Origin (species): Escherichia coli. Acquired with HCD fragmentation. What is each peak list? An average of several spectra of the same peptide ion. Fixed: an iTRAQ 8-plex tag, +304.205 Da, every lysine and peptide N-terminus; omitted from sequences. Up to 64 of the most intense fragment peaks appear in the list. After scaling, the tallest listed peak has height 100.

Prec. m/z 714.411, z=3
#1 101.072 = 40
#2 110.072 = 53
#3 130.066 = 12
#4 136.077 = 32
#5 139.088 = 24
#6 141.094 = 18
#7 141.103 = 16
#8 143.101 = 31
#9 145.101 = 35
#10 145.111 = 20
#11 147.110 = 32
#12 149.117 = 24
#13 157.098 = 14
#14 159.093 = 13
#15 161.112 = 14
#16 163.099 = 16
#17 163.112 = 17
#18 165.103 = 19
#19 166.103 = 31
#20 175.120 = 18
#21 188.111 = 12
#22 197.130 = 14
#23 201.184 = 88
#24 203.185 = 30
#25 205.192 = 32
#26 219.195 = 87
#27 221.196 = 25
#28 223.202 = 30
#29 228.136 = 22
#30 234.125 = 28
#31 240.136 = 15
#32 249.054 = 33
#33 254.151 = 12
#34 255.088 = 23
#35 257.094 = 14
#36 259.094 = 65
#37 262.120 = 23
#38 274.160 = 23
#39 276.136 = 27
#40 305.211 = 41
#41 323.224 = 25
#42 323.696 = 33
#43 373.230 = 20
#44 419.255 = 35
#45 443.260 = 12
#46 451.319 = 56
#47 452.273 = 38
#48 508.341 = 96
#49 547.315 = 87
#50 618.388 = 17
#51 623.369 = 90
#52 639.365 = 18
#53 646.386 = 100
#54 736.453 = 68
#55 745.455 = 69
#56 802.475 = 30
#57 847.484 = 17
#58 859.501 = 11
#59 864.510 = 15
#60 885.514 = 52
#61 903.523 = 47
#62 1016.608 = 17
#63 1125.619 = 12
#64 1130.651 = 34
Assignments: 451.319 -> y1 +K; 508.341 -> y2 +G; 623.369 -> y3 +D; 736.453 -> y4 +L; 864.510 -> y5 +Q; 1125.619 -> y7 +NF; 419.255 -> b1 +N; 547.315 -> b2 +Q; 646.386 -> b3 +V; 745.455 -> b4 +V; 802.475 -> b5 +G; 903.523 -> b6 +T; 1016.608 -> b7 +I; 1130.651 -> b8 +N; 847.484 -> y5-NH3; 885.514 -> b6-H2O; 618.388 -> a3; 101.072 -> Q immonium; 305.211 -> tag ion
Shortlist:
1. NQVVGTINFQLDGK (confidence 99%)
Modifications: only the fixed ones; Formula: C81[13C]14H157N25[15N]2O28; Theoretical neutral mass: 2140.2102 Da; Cleavages seen: 13 of 13; From protein: D-alanyl-D-alanine carboxypeptidase DacA (dacA, P0AEB2); Location: 355-368; Order not fixed by the main ion series: none